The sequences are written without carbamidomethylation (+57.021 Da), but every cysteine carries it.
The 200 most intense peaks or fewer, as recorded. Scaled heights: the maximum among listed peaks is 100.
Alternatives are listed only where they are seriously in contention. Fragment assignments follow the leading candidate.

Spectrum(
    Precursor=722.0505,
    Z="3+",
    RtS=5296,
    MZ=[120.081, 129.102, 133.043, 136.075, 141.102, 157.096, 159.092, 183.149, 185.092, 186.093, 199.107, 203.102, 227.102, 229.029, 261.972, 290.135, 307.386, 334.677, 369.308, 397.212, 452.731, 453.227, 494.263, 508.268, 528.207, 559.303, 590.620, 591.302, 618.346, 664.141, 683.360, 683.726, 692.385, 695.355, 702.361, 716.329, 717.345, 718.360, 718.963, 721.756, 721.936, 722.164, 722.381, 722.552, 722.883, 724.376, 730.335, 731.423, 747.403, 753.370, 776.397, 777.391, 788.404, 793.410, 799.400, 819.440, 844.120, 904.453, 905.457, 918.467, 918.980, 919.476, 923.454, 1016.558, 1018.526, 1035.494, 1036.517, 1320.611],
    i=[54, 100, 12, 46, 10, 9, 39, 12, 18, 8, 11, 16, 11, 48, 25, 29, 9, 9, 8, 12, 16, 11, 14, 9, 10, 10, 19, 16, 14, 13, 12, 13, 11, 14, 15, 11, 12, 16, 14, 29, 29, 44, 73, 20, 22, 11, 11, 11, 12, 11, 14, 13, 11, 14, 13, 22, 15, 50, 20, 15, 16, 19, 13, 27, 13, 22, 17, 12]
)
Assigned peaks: 136.075 = imm(Y), 290.135 = y3, 452.731 = b8 2+, 618.346 = y6, 717.345 = b13 2+, 731.423 = y7, 776.397 = b7, 904.453 = b8, 905.457 = b8 isotope, 1016.558 = y10, 1018.526 = y19 2+, 1035.494 = b9, 1320.611 = b12
Rank 1: KAYVEANQMLGDLIKVTPSS, probability 90%
Molecular formula: C95H158N24O31S; Error: +2.4 ppm; Share of listed intensity explained: 22%; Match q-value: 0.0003; Species: Homo sapiens; Measured neutral mass: 2163.130 Da; Order not shown by the fragments: A2-N7, G11-D12, K15-T17, P18-S20

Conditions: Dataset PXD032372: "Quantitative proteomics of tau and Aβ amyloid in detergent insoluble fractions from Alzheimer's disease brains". Source organism: Homo sapiens. Protease: Lys-N. Setup: Orbitrap Eclipse, HCD.